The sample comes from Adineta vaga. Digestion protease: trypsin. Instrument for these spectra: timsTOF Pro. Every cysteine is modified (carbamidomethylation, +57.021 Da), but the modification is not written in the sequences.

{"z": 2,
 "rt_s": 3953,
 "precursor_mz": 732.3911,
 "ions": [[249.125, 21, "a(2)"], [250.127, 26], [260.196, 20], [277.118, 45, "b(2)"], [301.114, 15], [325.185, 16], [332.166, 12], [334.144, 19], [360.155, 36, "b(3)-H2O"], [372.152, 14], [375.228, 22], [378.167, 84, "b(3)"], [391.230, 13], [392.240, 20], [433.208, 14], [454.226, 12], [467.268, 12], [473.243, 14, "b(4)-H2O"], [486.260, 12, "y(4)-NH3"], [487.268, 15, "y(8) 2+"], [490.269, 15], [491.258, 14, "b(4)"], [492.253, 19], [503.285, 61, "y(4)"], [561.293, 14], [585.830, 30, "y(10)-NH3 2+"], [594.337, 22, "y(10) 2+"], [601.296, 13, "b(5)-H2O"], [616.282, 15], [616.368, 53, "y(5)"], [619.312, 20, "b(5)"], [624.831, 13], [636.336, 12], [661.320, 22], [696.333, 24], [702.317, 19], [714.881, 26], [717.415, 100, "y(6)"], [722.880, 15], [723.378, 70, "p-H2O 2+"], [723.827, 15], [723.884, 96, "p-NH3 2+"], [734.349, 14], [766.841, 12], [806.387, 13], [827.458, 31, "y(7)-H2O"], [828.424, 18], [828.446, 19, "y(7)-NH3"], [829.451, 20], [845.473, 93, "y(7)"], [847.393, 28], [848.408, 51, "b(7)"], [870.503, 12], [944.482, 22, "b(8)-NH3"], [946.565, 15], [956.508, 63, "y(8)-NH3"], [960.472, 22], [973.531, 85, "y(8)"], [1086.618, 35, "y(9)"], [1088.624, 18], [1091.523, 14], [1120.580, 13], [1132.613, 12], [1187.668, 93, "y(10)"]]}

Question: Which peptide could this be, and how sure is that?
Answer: FETLQQTILDQK (confidence 99%)
Another precursor seems to contribute: DGQAMLWDLNDGK/2 at m/z 731.84, with 301.11 is b(3); 372.15 is b(4); 433.21 is y(4); 661.32 is y(6); 847.39 is y(7); 1091.52 is y(9)